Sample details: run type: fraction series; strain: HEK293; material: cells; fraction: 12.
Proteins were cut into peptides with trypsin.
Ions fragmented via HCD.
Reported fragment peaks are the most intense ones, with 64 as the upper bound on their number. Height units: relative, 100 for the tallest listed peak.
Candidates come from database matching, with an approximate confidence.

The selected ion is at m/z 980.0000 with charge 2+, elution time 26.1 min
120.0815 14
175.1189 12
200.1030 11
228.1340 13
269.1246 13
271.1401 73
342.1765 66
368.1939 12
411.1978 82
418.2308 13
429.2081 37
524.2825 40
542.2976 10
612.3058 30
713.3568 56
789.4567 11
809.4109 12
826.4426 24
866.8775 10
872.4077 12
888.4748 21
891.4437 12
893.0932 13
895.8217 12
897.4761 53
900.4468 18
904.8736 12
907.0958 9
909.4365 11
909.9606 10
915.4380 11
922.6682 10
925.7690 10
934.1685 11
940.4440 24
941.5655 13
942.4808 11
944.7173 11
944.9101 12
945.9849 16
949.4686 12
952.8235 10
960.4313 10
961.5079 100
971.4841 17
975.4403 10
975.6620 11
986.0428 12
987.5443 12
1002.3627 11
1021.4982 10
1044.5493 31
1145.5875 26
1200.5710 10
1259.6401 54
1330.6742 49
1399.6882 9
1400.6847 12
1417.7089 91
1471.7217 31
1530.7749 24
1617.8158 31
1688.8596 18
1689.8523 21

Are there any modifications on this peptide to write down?
Yes, it bears carbamylation on the N-terminus.

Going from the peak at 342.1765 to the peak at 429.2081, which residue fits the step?
The gap comes to 87.0316. The residue that fits is serine (S), residue mass 87.0320.

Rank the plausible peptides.
[Carbamyl]-VQASLSANTFAITGHAEAK
Assignment confidence: 0.99
Next best: none found

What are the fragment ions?
- imm F, 120.0815
- int QA, 200.1030
- b2, 271.1401
- b3, 342.1765
- b4-H2O, 411.1978
- y4, 418.2308
- b4, 429.2081
- b5-H2O, 524.2825
- b5, 542.2976
- y6, 612.3058
- y7, 713.3568
- y16++, 809.4109
- y8, 826.4426
- y9, 897.4761
- y18-NH3++, 900.4468
- b9, 915.4380
- p-NH3++, 971.4841
- y10, 1044.5493
- y11, 1145.5875
- y12, 1259.6401
- y13, 1330.6742
- y14-H2O, 1399.6882
- y14-NH3, 1400.6847
- y14, 1417.7089
- y15, 1530.7749
- y16, 1617.8158
- y17, 1688.8596
- y17 iso1, 1689.8523

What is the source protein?
Transcription factor BTF3 homolog 4 (BTF3L4, Q96K17), residues 74 to 92.

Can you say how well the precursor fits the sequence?
Computed m/z 980.0002, giving -0.2 ppm error.